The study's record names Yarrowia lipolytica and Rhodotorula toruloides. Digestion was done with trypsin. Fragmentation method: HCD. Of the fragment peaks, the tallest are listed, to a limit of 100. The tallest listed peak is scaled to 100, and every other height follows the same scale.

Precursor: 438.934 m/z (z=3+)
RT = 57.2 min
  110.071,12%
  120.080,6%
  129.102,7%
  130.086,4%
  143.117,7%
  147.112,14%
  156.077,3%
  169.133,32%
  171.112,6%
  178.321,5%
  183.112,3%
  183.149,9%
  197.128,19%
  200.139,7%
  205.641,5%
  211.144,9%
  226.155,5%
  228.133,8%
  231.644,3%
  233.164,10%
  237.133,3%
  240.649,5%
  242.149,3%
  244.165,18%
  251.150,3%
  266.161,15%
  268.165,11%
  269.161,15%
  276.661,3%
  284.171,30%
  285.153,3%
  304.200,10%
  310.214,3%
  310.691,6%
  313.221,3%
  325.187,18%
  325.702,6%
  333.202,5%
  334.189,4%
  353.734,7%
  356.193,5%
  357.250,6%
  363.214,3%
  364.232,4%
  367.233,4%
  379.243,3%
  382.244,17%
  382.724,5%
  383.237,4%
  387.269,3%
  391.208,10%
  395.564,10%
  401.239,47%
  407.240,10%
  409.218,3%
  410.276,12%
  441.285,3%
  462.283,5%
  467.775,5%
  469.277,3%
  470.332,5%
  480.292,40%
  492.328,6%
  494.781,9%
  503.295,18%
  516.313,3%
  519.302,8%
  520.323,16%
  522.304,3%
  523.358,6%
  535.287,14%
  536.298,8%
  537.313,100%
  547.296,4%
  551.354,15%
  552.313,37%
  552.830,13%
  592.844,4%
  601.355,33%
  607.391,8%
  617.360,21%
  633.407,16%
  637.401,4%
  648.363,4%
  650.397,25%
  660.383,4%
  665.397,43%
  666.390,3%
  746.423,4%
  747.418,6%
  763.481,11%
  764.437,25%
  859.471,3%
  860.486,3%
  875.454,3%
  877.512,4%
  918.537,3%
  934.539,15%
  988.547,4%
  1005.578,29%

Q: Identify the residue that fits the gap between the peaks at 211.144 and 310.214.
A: The gap amounts to 99.070; the matching residue is valine (V) at residue mass 99.068.

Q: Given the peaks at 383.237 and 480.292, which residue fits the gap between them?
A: The spacing of 97.055 matches proline (P), whose residue mass is 97.053.

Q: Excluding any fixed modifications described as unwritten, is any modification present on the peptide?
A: Modifications to report: none.

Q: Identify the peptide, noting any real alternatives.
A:
- IPVAGINIGPVHK	99%

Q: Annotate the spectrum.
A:
m/z 110.071: imm H
m/z 129.102: y(1)-H2O
m/z 130.086: y(1)-NH3
m/z 143.117: internal-VA-CO
m/z 147.112: y(1)
m/z 169.133: internal-PV-CO
m/z 171.112: internal-VA
m/z 183.149: a(2)
m/z 197.128: internal-PV
m/z 200.139: internal-IN-CO
m/z 211.144: b(2)
m/z 228.133: internal-IN
m/z 237.133: internal-VH
m/z 240.649: y(4)++
m/z 242.149: internal-AGI
m/z 266.161: y(2)-H2O
m/z 268.165: internal-PVA
m/z 269.161: y(5)++
m/z 284.171: y(2)
m/z 285.153: internal-GIN
m/z 310.214: b(3)
m/z 325.187: internal-PVAG
m/z 325.702: y(6)++
m/z 334.189: internal-PVH
m/z 356.193: internal-AGIN
m/z 367.233: internal-IGPV
m/z 382.724: y(7)++
m/z 383.237: y(3)
m/z 391.208: internal-GPVH
m/z 401.239: y(12)+++
m/z 462.283: y(4)-H2O
m/z 467.775: y(9)++
m/z 480.292: y(4)
m/z 494.781: y(10)-NH3++
m/z 503.295: y(10)++
m/z 523.358: a(6)
m/z 537.313: y(5)
m/z 551.354: b(6)
m/z 552.313: internal-PVAGIN
m/z 552.830: y(11)++
m/z 592.844: y(12)-NH3++
m/z 601.355: y(12)++
m/z 637.401: a(7)
m/z 650.397: y(6)
m/z 665.397: b(7)
m/z 747.418: y(7)-NH3
m/z 764.437: y(7)
m/z 934.539: y(9)
m/z 988.547: y(10)-NH3
m/z 1005.578: y(10)